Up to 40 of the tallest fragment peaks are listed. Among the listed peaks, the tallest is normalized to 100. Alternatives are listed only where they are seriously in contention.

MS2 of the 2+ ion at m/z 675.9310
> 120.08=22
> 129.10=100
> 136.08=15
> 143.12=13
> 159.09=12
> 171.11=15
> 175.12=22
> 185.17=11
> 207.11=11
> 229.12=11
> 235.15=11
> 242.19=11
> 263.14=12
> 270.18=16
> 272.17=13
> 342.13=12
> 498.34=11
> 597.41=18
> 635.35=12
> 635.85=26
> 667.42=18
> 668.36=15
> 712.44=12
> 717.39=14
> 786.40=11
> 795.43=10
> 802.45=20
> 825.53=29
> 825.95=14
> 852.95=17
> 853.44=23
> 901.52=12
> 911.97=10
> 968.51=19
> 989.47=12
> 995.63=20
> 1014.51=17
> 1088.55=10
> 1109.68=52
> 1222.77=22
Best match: KLNGLLDVLIPR
Match probability: 99%
PTMs: none
Calculated mass: 1349.8395 Da
Matched intensity: 31%
Cleavages seen: 9 of 11
Protein match: Gamma-glutamyl phosphate reductase (proA, A0A1M6FHS5)
Position in protein: 196-207
Observed mass: 1349.847 Da
Termini: one end was not made by the enzyme
Ion assignments:
175.12 → y1+
272.17 → y2+
498.34 → y4+
597.41 → y5+
712.44 → y6+
825.53 → y7+
995.63 → y9+
1109.68 → y10+
1222.77 → y11+
242.19 → b2+
667.42 → p-NH3++

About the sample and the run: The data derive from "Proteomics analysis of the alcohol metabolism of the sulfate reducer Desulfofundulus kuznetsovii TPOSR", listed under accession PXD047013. The sample material stems from Desulfofundulus sp. TPOSR. Experimental condition: strain: TPOSR (DSM 110707); genome: GCF_011393055.1; material: cells; treatment: lactate (20 mM) as electron donor; time: mid-exponential phase. Enzyme: trypsin. Which instrument and fragmentation? Orbitrap Exploris 480 and HCD.